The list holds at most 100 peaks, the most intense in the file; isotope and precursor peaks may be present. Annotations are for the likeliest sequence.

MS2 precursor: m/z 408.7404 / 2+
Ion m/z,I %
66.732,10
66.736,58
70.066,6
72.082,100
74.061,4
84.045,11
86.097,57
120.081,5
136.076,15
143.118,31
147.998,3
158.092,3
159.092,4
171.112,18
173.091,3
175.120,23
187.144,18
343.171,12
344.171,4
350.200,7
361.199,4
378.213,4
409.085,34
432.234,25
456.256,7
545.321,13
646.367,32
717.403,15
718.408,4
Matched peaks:
mz,ion
175.12,y1
361.20,y2
432.23,y3
545.32,y4
646.37,y5
717.40,y6
171.11,b2
158.09,y1-NH3
350.20,y6-H2O++
143.12,a2
173.09,internal AT
72.08,Imm-V
74.06,Imm-T
86.10,Imm-L/I
159.09,Imm-W
718.41,y6 iso1
Leading candidate: VATLAWR [high, 99%]
PTMs: none; Elemental formula: C38H61N11O9; Monoisotopic mass: 815.4654 Da; Precursor mass error: +1.1 ppm; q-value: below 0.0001; Protein match: Methyl-accepting chemotaxis protein (CCNA_03247, A0A0H3CEE6); Organism: Caulobacter vibrioides

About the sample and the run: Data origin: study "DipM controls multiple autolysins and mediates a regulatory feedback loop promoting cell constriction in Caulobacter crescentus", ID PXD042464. The sample comes from Caulobacter vibrioides. Experimental condition: strain: NA1000 derivative; material: cells; extract: anti-FLAG co-immunoprecipitation after formaldehyde crosslinking. Protease used: trypsin. The measurements used Q Exactive Plus as the mass spectrometer and HCD for fragmentation.